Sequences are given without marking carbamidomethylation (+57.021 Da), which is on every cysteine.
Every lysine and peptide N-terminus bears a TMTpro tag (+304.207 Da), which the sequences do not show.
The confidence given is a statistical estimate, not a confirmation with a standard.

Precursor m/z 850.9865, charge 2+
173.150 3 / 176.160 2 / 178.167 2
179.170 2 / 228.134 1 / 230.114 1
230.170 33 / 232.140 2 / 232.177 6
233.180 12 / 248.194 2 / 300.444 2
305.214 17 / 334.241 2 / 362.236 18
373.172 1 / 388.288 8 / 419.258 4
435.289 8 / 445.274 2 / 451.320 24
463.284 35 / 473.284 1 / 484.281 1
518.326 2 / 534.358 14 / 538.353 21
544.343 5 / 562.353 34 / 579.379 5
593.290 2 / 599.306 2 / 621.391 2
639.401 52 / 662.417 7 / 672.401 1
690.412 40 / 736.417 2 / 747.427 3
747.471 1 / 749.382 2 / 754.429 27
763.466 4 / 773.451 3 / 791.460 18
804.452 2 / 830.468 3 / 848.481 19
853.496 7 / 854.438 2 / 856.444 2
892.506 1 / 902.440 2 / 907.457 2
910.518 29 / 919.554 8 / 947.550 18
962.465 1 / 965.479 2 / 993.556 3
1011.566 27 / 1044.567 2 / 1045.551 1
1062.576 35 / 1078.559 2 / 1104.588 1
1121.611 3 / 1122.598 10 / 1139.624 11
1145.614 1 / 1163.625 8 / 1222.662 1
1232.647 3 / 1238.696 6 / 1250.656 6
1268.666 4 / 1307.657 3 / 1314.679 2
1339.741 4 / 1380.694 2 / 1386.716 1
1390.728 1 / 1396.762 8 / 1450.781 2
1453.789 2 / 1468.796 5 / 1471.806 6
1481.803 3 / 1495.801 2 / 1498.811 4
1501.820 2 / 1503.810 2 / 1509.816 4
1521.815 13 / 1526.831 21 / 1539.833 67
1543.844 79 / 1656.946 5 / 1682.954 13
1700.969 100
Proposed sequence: GTVQTGVDTSK (99%)
Calculated monoisotopic mass: 1699.9602 Da
Precursor mass error: -1.0 ppm
Intensity explained: 64%
Bonds covered: 10 of 10
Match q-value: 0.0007
Observed mass: 1699.958 Da
Fragment matches: int VQ (228.134) | int QT (230.114) | whole tag (305.214) | a1 (334.241) | b1 (362.236) | int TGVD (373.172) | a2 (435.289) | b2-H2O (445.274) | y1 (451.320) | b2 (463.284) | a3 (534.358) | y2 (538.353) | b3-H2O (544.343) | b3 (562.353) | y3-H2O (621.391) | y3 (639.401) | a4 (662.417) | b4-H2O (672.401) | b4 (690.412) | y4-H2O (736.417) | y4 (754.429) | a5 (763.466) | b5-H2O (773.451) | b5 (791.460) | b6-H2O (830.468) | b6 (848.481) | y5 (853.496) | y6-H2O (892.506) | y6 (910.518) | a7 (919.554) | b7 (947.550) | y7-H2O (993.556) | y7 (1011.566) | b8-H2O (1044.567) | b8-NH3 (1045.551) | b8 (1062.576) | y8-H2O (1121.611) | y8-NH3 (1122.598) | y8 (1139.624) | b9-H2O (1145.614) | b9 (1163.625) | a10 (1222.662) | b10-H2O (1232.647) | y9 (1238.696) | b10 (1250.656) | y10 (1339.741) | prec (1700.969)

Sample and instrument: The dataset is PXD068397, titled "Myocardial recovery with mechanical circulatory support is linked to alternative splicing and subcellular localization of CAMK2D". The sample comes from Homo sapiens. Protease: trypsin. Data were collected on Q Exactive HF-X. Peaks come from MaxQuant's processed lists, in which most multiply charged fragments are given as 1+.